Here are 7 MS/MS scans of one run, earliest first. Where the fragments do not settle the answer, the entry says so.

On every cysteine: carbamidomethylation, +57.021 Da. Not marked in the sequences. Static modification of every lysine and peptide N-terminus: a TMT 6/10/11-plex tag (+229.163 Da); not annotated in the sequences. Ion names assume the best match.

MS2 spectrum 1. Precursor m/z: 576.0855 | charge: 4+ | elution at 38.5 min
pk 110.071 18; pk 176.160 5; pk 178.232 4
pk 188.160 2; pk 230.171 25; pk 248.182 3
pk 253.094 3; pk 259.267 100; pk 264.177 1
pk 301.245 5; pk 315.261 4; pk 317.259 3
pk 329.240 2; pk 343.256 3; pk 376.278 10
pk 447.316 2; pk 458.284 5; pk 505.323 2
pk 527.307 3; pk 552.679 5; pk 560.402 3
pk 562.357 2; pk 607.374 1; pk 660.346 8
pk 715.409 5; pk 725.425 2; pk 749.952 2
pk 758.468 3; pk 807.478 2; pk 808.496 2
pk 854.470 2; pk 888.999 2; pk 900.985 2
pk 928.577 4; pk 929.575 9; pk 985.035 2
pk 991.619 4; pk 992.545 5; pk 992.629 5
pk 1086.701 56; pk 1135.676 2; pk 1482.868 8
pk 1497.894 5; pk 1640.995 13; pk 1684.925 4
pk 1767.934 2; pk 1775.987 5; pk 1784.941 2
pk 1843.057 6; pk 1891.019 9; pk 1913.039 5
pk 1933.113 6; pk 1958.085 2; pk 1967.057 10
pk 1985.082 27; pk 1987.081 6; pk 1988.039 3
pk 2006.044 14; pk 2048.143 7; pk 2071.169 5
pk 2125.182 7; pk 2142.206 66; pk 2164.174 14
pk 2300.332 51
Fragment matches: 376.278 (y1) | 505.323 (y2) | 991.619 (y4) | 1640.995 (y7) | 1843.057 (y9) | 1958.085 (y10) | 343.256 (b1) | 458.284 (b2) | 660.346 (b4) | 527.307 (b3-H2O) | 315.261 (a1) | 2300.332 (precursor) | 230.171 (tag ion) | 992.629 (y4 iso1)
Ranking: {"LDSDYKEKEEK picked at isotope +1": "medium, 80%"}
Observed mass: 2300.313 Da (M+1 peak)

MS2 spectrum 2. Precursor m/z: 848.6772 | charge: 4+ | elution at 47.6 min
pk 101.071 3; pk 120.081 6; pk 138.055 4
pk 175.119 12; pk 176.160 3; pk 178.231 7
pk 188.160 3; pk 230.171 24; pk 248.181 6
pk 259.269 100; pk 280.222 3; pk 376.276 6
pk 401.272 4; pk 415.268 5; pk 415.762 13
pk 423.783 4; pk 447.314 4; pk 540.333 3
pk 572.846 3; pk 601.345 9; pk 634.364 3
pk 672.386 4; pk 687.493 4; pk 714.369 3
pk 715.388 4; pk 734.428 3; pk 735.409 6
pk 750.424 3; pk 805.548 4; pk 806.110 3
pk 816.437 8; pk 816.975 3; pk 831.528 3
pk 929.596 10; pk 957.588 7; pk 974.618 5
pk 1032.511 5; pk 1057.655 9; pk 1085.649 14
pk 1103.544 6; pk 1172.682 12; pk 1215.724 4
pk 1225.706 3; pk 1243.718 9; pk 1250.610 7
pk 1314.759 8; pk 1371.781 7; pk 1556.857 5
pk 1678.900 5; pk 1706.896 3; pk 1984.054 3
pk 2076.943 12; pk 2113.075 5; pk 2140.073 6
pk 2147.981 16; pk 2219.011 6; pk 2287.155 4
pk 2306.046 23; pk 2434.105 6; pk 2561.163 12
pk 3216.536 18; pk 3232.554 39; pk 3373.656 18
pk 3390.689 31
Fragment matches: 175.119 (y1) | 601.345 (y5) | 415.268 (b3++) | 957.588 (b4) | 1085.649 (b5) | 1172.682 (b6) | 1243.718 (b7) | 1314.759 (b8) | 1371.781 (b9) | 750.424 (b10++) | 1556.857 (b11) | 1225.706 (b7-H2O) | 687.493 (a2) | 929.596 (a4) | 1057.655 (a5) | 1215.724 (a7) | 101.071 (imm. Q) | 120.081 (imm. F) | 230.171 (tag ion)
Ranking: {"KQNQQSAAGQGQFGTEFASETDAQQVR + a sodium ion in place of a proton (+21.982 Da) (site open)": "low, 40%"}
Observed mass: 3390.680 Da

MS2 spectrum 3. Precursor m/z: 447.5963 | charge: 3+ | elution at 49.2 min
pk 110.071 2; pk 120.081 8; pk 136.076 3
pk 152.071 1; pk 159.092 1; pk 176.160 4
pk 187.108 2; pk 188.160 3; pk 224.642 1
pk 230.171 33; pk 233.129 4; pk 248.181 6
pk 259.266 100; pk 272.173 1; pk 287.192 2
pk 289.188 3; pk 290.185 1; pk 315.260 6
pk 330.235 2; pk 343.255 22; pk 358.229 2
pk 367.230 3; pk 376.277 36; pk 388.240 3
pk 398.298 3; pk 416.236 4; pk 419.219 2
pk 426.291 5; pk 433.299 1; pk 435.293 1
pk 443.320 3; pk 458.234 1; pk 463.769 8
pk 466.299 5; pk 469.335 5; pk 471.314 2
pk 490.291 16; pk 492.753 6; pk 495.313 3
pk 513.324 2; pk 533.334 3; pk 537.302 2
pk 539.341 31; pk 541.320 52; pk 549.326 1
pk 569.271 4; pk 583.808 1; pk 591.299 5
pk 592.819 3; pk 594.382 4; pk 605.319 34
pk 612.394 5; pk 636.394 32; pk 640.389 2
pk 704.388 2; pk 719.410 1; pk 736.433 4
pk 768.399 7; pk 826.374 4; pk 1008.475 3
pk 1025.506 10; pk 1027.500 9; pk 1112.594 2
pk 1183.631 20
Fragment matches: 376.277 (y1) | 539.341 (y2) | 636.394 (y3) | 343.255 (b1) | 490.291 (b2) | 605.319 (b3) | 704.388 (b4) | 426.291 (b2-CH4SO) | 541.320 (b3-CH4SO) | 640.389 (b4-CH4SO) | 315.260 (a1) | 136.076 (imm. Y) | 230.171 (tag ion)
Ranking: {"LM[Oxidation]DVPYK picked at isotope +1": "high, 99%"}
Formula: C56[13C]8H104N10[15N]2O16S
Share of listed intensity explained: 49%
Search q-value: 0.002
Protein's organism: Bacillus subtilis
Observed mass: 1339.767 Da (M+1 peak)
Order not fixed by the main ion series: none

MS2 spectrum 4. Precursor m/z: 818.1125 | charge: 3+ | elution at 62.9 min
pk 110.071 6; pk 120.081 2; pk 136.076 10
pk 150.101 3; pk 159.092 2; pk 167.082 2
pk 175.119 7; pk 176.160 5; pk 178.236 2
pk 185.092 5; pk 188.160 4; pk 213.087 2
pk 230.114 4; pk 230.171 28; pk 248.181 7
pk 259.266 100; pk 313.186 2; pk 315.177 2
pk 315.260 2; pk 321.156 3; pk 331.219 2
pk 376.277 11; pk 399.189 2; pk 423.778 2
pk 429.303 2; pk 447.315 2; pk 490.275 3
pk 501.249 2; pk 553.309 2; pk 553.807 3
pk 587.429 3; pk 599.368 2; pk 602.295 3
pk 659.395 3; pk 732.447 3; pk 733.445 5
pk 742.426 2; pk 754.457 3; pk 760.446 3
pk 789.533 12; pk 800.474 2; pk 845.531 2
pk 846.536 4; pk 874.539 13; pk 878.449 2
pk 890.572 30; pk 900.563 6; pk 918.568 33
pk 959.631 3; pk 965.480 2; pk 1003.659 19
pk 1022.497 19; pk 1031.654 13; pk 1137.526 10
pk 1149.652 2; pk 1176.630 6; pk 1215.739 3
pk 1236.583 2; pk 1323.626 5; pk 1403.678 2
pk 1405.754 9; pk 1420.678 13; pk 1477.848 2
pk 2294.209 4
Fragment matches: 175.119 (y1) | 501.249 (y3) | 602.295 (y4) | 878.449 (y6) | 965.480 (y7) | 1022.497 (y8) | 1137.526 (y9) | 1236.583 (y10) | 1323.626 (y11) | 1420.678 (y12) | 587.429 (b1) | 918.568 (b4) | 1031.654 (b5) | 1215.739 (b7) | 321.156 (y2-NH3) | 900.563 (b4-H2O) | 599.368 (b7-H2O++) | 789.533 (a3) | 890.572 (a4) | 1003.659 (a5) | 399.189 (int. PSVN[Deamidated]) | 136.076 (imm. Y) | 230.171 (tag ion)
Ranking: {"KTETIPSVN[Deamidated]GSYLTYYR picked at isotope +1": "fairly high, 90%"}
Formula: C106[13C]8H177N23[15N]2O34
Share of listed intensity explained: 49%
Protein's organism: Bacillus subtilis
Observed mass: 2451.316 Da (M+1 peak)
Order not fixed by the main ion series: T2-T4, Y12-L13

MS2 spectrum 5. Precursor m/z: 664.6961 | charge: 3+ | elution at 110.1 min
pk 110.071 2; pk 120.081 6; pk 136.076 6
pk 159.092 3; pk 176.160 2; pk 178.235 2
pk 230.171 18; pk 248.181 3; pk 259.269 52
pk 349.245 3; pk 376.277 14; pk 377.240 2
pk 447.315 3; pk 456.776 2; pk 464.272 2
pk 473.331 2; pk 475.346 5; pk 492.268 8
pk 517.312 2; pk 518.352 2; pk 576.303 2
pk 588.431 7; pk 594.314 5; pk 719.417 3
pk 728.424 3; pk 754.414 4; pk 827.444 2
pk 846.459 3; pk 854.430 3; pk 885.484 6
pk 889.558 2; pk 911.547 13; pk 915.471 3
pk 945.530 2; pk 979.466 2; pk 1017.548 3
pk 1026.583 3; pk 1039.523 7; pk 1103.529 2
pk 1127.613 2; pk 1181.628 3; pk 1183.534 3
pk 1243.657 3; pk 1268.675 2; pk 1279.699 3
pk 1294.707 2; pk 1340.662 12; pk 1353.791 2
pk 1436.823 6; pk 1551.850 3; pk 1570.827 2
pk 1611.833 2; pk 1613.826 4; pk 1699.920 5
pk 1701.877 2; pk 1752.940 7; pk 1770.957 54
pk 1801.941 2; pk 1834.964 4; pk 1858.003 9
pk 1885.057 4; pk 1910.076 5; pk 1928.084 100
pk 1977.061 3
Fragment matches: 376.277 (y1) | 475.346 (y2) | 588.431 (y3) | 889.558 (y6) | 1127.613 (y8) | 1353.791 (y10) | 377.240 (b1) | 492.268 (b2) | 1103.529 (b7) | 1436.823 (y11-CH4SO) | 1551.850 (y12-CH4SO) | 1340.662 (b10-CH4SO) | 349.245 (a1) | 464.272 (a2) | 120.081 (imm. F) | 230.171 (tag ion)
Ranking: {"FDM[Oxidation]LLTDVSDIVK and a sodium ion in place of a proton (+21.982 Da), position not fixed by the fragments": "low, 40%"}
Observed mass: 1991.066 Da

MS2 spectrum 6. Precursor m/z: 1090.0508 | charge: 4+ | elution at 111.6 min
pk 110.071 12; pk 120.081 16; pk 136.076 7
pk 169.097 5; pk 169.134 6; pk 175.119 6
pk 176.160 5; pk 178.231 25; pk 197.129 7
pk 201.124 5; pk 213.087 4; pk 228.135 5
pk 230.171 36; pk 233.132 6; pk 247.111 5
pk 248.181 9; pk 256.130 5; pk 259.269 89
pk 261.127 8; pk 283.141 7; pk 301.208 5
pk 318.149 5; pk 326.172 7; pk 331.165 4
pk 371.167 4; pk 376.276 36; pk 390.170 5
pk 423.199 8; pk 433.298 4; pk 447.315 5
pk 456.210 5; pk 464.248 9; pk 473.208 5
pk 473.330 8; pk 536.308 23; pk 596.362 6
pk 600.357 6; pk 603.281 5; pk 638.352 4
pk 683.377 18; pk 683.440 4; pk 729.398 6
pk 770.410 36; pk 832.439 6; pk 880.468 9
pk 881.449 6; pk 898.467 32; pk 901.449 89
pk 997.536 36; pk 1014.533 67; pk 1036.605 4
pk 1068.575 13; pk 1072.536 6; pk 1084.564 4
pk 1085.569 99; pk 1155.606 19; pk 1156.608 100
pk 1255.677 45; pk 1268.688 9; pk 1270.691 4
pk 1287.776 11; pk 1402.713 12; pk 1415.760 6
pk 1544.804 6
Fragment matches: 376.276 (y1) | 536.308 (y2) | 683.377 (y3) | 770.410 (y4) | 898.467 (y5) | 997.536 (y6) | 1068.575 (y7) | 1155.606 (y8) | 1268.688 (y9) | 1415.760 (y10) | 1544.804 (y11) | 301.208 (b1) | 600.357 (b4) | 729.398 (b5) | 901.449 (b7) | 1014.533 (b8) | 1085.569 (b9) | 1156.608 (b10) | 1255.677 (b11) | 1402.713 (b12) | 881.449 (y5-NH3) | 169.097 (int. PA) | 201.124 (int. TV) | 228.135 (int. VQ) | 233.132 (int. M[Oxidation]L-CO) | 247.111 (int. VM[Oxidation]) | 256.130 (int. PAS) | 261.127 (int. M[Oxidation]L) | 283.141 (int. NPA) | 318.149 (int. AVM[Oxidation]) | 390.170 (int. M[Oxidation]LE) | 456.210 (int. PASAE) | 603.281 (int. PASAEF) | 120.081 (imm. F) | 230.171 (tag ion)
Ranking: {"ALGEEGDIAAVM[Oxidation]LETVQGEGGVNPASAEFLSAVQSFCK picked at isotope +1": "fairly high, 90%", "ALGEEGDIAAVM[Oxidation]LETVQGEGGVN[Deamidated]PASAEFLSAVQSFCK": "very low, 10%"}
Either deamidation, or the instrument picked a heavier isotope.
Formula: C183[13C]8H305N45[15N]2O64S2
Share of listed intensity explained: 74%
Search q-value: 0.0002
Protein's organism: Bacillus subtilis
Observed mass: 4356.174 Da (M+1 peak)
Order not fixed by the main ion series: L2-E4, G6-D7, L13-A27

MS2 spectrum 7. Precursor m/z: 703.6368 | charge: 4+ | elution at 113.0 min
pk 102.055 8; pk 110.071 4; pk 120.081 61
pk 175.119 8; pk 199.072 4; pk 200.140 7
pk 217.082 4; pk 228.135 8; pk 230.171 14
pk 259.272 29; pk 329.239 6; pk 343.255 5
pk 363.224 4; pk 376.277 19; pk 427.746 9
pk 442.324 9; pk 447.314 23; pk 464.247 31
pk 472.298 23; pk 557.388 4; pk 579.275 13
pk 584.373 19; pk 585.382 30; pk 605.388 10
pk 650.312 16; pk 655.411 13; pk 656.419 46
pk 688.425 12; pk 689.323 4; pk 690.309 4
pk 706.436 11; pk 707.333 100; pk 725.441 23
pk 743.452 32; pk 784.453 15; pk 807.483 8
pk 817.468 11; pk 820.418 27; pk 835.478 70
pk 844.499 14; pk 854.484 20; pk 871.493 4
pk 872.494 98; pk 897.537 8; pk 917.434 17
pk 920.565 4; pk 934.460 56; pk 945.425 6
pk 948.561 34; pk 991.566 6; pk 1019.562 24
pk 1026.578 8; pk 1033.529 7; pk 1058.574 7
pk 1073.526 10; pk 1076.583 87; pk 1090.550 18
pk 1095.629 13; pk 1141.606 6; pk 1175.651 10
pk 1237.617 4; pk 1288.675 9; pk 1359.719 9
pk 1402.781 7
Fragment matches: 376.277 (y1) | 447.314 (y2) | 584.373 (y3) | 655.411 (y4) | 784.453 (y5) | 897.537 (y6) | 1026.578 (y7) | 1141.606 (y8) | 1288.675 (y9) | 1359.719 (y10) | 329.239 (b1) | 442.324 (b2) | 605.388 (b3) | 706.436 (b4) | 835.478 (b5) | 948.561 (b6) | 1095.629 (b7) | 688.425 (b4-H2O) | 817.468 (b5-H2O) | 807.483 (a5) | 920.565 (a6) | 102.055 (imm. E) | 110.071 (imm. H) | 120.081 (imm. F) | 230.171 (tag ion) | 585.382 (y3 iso1) | 656.419 (y4 iso1)
Ranking: {"VLYTEIFVQEAFN[Deamidated]EIEAHAK picked at isotope +1": "fairly high, 85%"}
Formula: C125[13C]8H202N26[15N]2O38
Share of listed intensity explained: 39%
Protein's organism: Bacillus subtilis
Observed mass: 2810.518 Da (M+1 peak)
Order not fixed by the main ion series: V8-E10

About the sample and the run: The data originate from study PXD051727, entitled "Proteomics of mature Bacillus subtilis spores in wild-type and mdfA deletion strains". Source species: Bacillus subtilis PY79. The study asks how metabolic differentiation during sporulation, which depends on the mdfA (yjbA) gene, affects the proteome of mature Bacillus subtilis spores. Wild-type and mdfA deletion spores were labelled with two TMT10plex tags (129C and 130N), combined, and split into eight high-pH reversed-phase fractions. The digesting enzyme was trypsin. Analysis was carried out on Orbitrap Fusion.